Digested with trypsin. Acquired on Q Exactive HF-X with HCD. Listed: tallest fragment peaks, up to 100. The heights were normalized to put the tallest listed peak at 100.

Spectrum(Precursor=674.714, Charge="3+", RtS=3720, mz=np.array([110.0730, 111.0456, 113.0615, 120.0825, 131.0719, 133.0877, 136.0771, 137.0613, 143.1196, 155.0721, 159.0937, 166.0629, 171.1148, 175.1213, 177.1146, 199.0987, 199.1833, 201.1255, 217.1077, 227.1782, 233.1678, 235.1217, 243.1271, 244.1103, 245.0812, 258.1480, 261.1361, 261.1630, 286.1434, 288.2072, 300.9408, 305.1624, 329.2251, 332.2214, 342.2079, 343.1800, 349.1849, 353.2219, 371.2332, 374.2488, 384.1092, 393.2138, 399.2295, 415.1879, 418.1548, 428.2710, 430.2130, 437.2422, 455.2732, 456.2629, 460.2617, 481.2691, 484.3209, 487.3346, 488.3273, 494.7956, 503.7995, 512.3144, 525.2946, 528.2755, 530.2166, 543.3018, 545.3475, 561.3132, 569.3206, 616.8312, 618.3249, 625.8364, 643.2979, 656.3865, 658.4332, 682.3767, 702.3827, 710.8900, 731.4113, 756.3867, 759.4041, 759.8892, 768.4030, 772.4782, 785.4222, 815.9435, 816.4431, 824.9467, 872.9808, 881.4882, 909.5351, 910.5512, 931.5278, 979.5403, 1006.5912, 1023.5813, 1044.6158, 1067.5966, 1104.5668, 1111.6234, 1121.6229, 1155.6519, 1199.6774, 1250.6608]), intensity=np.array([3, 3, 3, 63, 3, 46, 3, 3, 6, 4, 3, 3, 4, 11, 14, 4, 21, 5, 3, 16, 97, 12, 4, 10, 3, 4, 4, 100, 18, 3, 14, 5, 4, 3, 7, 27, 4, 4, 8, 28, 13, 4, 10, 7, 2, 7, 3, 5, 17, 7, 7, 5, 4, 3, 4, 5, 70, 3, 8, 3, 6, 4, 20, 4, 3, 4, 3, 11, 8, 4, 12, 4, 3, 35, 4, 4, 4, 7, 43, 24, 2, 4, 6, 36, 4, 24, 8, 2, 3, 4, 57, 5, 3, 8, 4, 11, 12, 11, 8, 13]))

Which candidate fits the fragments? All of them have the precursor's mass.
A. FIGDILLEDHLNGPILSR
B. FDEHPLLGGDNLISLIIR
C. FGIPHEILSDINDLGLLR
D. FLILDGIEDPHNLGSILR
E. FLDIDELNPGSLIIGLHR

The peptide is FLILDGIEDPHNLGSILR (D). A count of matched b and y ions gives 11 for A, 2 for B, 2 for C, 22 for D and 3 for E.

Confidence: confident
Annotation: [(261.16, "b2"), (233.17, "a2"), (503.80, "y9(2+)"), (120.08, "immonium F"), (1006.59, "y9"), (768.40, "y14(2+)"), (824.95, "y15(2+)"), (710.89, "y13(2+)"), (374.25, "b3"), (881.49, "y16(2+)"), (772.48, "y7"), (199.18, "int. LI-CO"), (545.35, "y5"), (286.14, "int. LDG"), (455.27, "y8(2+)"), (227.18, "int. LI"), (1250.66, "b11"), (658.43, "y6"), (235.12, "int. PH"), (1121.62, "y10"), (625.84, "b11(2+)"), (175.12, "y1"), (399.23, "int. ILDG"), (371.23, "int. LGSI"), (909.54, "y8"), (759.89, "y14-NH3(2+)"), (415.19, "int. DGIE"), (342.21, "int. ILD"), (816.44, "y15-H2O(2+) M+1"), (143.12, "int. GI-CO"), (494.80, "y9-H2O(2+)"), (201.13, "int. SI"), (872.98, "y16-NH3(2+)"), (171.11, "int. GI"), (561.31, "y10(2+)"), (682.38, "y12(2+)"), (258.15, "int. LGS"), (616.83, "b11-H2O(2+)"), (815.94, "y15-H2O(2+)"), (488.33, "y4"), (759.40, "y14-H2O(2+)"), (288.21, "y2"), (245.08, "int. ED"), (702.38, "y13-NH3(2+)"), (110.07, "immonium H"), (487.33, "b4")]